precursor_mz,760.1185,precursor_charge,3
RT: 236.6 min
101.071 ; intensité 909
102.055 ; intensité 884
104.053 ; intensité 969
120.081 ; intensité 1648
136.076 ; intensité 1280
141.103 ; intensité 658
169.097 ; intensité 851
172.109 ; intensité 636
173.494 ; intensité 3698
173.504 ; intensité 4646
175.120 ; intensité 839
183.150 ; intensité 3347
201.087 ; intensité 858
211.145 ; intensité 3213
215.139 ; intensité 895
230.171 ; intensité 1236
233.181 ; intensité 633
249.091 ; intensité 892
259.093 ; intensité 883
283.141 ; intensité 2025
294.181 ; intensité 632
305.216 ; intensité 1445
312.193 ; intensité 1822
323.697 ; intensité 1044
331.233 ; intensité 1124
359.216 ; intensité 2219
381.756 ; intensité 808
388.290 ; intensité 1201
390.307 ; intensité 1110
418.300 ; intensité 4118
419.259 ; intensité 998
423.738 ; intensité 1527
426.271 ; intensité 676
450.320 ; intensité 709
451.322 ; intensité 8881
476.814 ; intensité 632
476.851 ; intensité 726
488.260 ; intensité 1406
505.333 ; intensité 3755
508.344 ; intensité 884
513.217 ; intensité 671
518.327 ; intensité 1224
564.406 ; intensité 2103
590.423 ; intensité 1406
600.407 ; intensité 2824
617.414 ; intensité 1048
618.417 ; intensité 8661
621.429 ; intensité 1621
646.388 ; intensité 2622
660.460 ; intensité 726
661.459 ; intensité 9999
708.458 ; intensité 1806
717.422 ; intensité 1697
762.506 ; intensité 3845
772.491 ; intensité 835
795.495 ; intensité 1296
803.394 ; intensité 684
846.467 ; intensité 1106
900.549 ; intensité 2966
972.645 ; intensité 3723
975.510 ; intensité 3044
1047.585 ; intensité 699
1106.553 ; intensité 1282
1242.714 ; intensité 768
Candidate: (+304.21)-ISLPGQM(+15.99)TGTPITPLK(+304.21)
Certainty: confident, 99%
Monoisotopic mass: 2277.3263 Da | Share of listed intensity explained: 60% | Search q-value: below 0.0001 | Protein's organism: Mus musculus | Observed mass: 2277.334 Da | Order not shown by the fragments: P4-G5, T8-T10, P11-I12
Fragment matches: [(661.459, "y3"), (451.322, "y1"), (618.417, "b3"), (418.300, "b1"), (762.506, "y4"), (505.333, "b2"), (972.645, "y6"), (183.150, "int. LP-CO"), (211.145, "int. LP"), (900.549, "b6"), (600.407, "b3-H2O"), (564.406, "y2"), (283.141, "int. PGQ"), (312.193, "int. TPI"), (305.216, "cleaved tag"), (590.423, "a3"), (331.233, "y3(2+)"), (390.307, "a1"), (104.053, "Imm-M"), (101.071, "Imm-Q"), (215.139, "int. IT"), (249.091, "int. M(+15.99)T"), (772.491, "b5"), (381.756, "y4(2+)"), (1242.714, "b10-CH4SO"), (1047.585, "b7"), (294.181, "int. TPI-H2O")]

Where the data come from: organism=Mus musculus. Protease for the digest: trypsin. The peptide ions were fragmented by HCD; the mass spectrometer was Orbitrap Fusion.